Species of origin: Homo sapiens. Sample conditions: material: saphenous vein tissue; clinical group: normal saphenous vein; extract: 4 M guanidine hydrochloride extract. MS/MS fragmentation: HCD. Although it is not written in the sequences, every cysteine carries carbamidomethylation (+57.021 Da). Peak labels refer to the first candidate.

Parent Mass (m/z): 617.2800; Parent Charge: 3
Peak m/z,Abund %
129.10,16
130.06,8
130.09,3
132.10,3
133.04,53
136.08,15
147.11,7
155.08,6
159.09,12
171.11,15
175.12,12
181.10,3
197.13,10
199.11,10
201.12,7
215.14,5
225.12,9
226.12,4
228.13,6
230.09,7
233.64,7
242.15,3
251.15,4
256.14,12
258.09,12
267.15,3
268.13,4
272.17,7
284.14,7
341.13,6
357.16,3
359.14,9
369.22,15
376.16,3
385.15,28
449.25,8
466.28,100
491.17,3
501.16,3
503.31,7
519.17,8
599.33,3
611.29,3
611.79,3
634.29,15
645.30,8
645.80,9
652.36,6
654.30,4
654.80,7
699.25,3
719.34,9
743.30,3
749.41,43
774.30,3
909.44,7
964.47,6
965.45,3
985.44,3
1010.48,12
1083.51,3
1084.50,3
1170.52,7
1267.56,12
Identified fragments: 175.12 y(1) +R, 272.17 y(2) +P, 369.22 y(3) +P, 466.28 y(4) +P, 233.64 y(4)++, 652.36 y(5) +W, 749.41 y(6) +P, 909.44 y(7) +C, 1010.48 y(8) +T, 1170.52 y(9) +C, 1267.56 y(10) +P, 634.29 y(10)++, 225.12 b(2) +[-17.0265]-QL, 385.15 b(3) +C, 449.25 y(4)-NH3, 197.13 a(2), 357.16 a(3), 171.11 internal PT-CO, 181.10 internal PT-H2O, 199.11 internal PT, 230.09 internal CP-CO, 256.14 internal PW-CO, 258.09 internal CP, 284.14 internal PW, 341.13 internal CPT-H2O, 359.14 internal CPT, 519.17 internal PCTC, 133.04 C(cam) immonium, 159.09 W immonium
Match: [-17.0265]-QLCPTPCTCPWPPPR, 99%
Bonds covered: 12 of 14; Protein: CCN family member 5 (CCN5, O76076); Location: 24-38; Protein's organism: Homo sapiens; Observed mass: 1848.818 Da